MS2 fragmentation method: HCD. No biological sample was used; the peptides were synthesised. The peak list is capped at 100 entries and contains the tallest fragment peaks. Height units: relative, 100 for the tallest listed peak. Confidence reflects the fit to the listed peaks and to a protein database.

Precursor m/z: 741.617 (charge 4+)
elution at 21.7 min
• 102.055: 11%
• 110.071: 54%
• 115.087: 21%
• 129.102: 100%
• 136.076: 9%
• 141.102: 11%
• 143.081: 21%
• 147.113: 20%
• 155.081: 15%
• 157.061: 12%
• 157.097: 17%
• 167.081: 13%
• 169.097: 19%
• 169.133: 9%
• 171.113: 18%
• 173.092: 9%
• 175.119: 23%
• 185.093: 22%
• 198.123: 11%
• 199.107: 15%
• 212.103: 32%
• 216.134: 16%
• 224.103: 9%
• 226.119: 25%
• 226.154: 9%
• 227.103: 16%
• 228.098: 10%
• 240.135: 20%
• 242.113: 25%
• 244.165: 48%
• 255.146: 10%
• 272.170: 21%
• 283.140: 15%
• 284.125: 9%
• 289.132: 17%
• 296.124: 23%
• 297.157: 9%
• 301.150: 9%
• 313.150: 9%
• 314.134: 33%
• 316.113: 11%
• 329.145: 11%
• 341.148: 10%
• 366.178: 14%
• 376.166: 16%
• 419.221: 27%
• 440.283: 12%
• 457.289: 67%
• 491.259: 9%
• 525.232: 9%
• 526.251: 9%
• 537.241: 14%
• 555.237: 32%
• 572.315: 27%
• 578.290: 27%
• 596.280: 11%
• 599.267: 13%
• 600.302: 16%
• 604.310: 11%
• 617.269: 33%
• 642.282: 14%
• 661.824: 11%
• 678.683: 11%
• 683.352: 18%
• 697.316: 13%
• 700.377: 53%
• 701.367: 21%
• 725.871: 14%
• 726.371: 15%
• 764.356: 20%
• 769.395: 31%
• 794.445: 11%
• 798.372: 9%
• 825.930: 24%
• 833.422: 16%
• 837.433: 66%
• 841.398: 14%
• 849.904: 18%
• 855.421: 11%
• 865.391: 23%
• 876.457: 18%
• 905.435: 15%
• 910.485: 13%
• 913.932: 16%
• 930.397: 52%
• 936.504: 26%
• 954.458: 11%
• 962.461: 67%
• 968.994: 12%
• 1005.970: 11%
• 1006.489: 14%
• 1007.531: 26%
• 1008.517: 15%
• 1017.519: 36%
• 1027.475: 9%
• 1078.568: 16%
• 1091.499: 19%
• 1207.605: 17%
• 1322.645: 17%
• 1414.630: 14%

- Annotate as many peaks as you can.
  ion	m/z
y1	175.119
y2	272.170
y4	457.289
y5	572.315
y6	700.377
y7	837.433
y7^2+	419.221
y8	936.504
y9	1007.531
y10	1078.568
y11	1207.605
y11^2+	604.310
y12	1322.645
y12^2+	661.824
y13^2+	725.871
y14^2+	769.395
y15^2+	825.930
y16^2+	876.457
y18^2+	968.994
y19^2+	1017.519
y19^3+	678.683
b2	289.132
b3	376.166
b6	617.269
b9	930.397
y2-17	255.146
y6-17	683.352
y19-18^2+	1008.517
b6-18	599.267
int(SPG-18)	224.103
int(SPG)	242.113
int(PNA)	283.140
int(PTD-18)	296.124
int(DGK)	301.150
int(PTD)	314.134
int(DEA)	316.113
int(SPGS)	329.145
int(PTDPN)	525.232
int(PGSPTD)	555.237
imm. E	102.055
imm. H	110.071
y13^2+ 13C	726.371

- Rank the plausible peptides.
  #1 KC(cam)SPGSPTDPNATLSKDEAAVHQDGKPR 99%

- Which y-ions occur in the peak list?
  y1, y2, y4, y5, y6, y7, y8, y9, y10, y11, y12, y13, y14, y15, y16, y18 and y19.